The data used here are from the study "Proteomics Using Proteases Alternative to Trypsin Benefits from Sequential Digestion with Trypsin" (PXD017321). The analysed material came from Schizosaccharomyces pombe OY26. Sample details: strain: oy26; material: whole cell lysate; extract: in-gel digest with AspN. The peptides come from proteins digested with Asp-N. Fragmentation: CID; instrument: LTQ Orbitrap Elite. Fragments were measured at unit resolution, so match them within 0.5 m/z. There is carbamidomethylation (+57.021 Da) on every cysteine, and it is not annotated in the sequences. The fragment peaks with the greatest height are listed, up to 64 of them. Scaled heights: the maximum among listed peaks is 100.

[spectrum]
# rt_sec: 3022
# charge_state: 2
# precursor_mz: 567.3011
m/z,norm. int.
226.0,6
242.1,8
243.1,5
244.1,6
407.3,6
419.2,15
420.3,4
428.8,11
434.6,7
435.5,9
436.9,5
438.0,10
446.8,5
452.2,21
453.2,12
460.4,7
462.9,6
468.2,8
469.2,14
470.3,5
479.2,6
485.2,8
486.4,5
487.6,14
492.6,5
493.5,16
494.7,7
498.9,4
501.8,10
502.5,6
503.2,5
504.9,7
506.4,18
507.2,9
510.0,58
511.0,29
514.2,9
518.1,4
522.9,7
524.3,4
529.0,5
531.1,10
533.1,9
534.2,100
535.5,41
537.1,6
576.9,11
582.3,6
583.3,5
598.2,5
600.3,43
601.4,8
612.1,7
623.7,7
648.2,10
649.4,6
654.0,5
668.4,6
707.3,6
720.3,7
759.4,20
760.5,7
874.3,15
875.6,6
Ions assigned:
503.2,y4
600.3,y5
510.0,y8²⁺
534.2,b4
759.4,b6
874.3,b7
242.1,y2-H2O
485.2,y4-H2O
582.3,y5-H2O
244.1,a2
601.4,y5 13C
760.5,b6 13C
What it could be:
* DRYVPKDQL, secure
Error: -0.0 ppm; Observed mass: 1132.588 Da